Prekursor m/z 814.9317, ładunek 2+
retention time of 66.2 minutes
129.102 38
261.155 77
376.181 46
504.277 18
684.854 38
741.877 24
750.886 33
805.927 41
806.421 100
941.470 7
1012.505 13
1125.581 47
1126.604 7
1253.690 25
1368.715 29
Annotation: y(2) +NK = 261.16, y(3) +D = 376.18, y(4) +K = 504.28, b(9) = 941.47, b(10) +A = 1012.51, b(11) +I = 1125.58, b(12) +K = 1253.69, b(13) +D = 1368.72, b(13)^2 = 684.85, b(14)^2 +N = 741.88, y(1)-H2O = 129.10, p-H2O^2 = 805.93, p-NH3^2 = 806.42
ID: SERGPTAIEAIKDNK
Assignment confidence: fairly confident
Intensity explained: 93%; Cleavages seen: 6 of 14; Order not fixed by the main ion series: S1-E9

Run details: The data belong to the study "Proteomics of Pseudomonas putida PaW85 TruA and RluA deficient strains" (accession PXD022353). The sample was sourced from Pseudomonas putida KT2440. The sample: strain: PaW85 (KT2440 isogenic); material: whole cells; genotype: truA deletion; medium: M9 glucose + casamino acids; time: mid-log phase. Digestion enzyme: trypsin. Acquisition was done on LTQ Orbitrap XL.